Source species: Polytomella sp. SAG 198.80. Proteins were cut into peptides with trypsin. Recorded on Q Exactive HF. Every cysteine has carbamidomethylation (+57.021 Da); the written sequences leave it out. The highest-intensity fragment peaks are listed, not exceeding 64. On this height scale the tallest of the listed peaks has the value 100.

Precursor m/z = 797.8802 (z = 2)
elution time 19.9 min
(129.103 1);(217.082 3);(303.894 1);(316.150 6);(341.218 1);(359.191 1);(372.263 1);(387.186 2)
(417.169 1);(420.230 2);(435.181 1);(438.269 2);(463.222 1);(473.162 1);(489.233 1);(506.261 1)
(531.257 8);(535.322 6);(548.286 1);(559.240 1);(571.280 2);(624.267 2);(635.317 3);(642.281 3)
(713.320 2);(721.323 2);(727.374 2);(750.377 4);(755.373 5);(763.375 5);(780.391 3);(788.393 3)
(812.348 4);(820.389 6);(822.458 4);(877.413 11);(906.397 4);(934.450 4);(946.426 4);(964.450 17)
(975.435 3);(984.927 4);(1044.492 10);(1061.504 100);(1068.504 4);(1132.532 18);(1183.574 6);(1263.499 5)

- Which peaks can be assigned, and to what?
  420.230 → y3 +LCK
548.286 → y4 +Q
635.317 → y5 +S
763.375 → y7 +GA
820.389 → y8 +G
877.413 → y9 +G
964.450 → y10 +S
1061.504 → y11 +P
531.257 → y11^2
1132.532 → y12 +A
217.082 → b2 +TD
316.150 → b3 +V
463.222 → b4 +F
129.103 → y1-H2O

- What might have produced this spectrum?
    TDVFAPSGGGASQLCK - 99%